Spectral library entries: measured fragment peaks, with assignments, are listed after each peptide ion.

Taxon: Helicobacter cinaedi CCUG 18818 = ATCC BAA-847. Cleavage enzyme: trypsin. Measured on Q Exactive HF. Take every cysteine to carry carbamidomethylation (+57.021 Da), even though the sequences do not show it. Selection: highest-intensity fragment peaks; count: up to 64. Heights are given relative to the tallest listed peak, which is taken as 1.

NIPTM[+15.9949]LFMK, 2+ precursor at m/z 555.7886
110.071: 0.027,
120.081: 0.065 "F immonium",
129.102: 0.076 "y1-18",
130.086: 0.049 "y1-17",
136.076: 0.021,
137.060: 0.031,
141.102: 0.111,
147.113: 0.075 "y1",
155.118: 0.204,
161.060: 0.026,
171.112: 0.036 "internal-PT-28",
175.119: 0.019,
183.113: 0.158,
189.090: 0.032,
199.107: 0.028 "internal-PT",
199.181: 0.039,
200.117: 0.019,
200.139: 1.000 "a2",
207.102: 0.066,
219.100: 0.039,
227.175: 0.027,
228.134: 0.073 "b2",
261.128: 0.020 "y2-17",
264.134: 0.029,
278.152: 0.045 "y2",
282.145: 0.035,
297.112: 0.030,
303.998: 0.043,
304.042: 0.029,
328.131: 0.040 "internal-PTM[+15.9949]-18",
329.139: 0.047,
346.142: 0.105 "internal-PTM[+15.9949]",
367.234: 0.020,
395.228: 0.033,
408.194: 0.024 "y3-17",
410.225: 0.081 "y7-64^2+",
425.220: 0.072 "y3",
431.231: 0.026,
436.226: 0.025,
442.224: 0.161 "y7^2+",
459.226: 0.114 "internal-IPTM[+15.9949]",
493.214: 0.019,
514.303: 0.029,
524.285: 0.024,
538.305: 0.058 "y4",
542.297: 0.059,
578.299: 0.069,
588.291: 0.020,
597.338: 0.020,
606.297: 0.104 "internal-PTM[+15.9949]LF",
621.340: 0.056 "y5-64",
673.329: 0.043,
679.324: 0.026,
685.343: 0.059 "y5",
722.393: 0.090 "y6-64",
737.334: 0.022 "internal-PTM[+15.9949]LFM",
778.384: 0.073,
786.388: 0.124 "y6",
796.374: 0.020,
801.427: 0.027,
819.442: 0.483 "y7-64",
883.439: 0.287 "y7",
891.470: 0.025,
942.510: 0.027
Certainty: high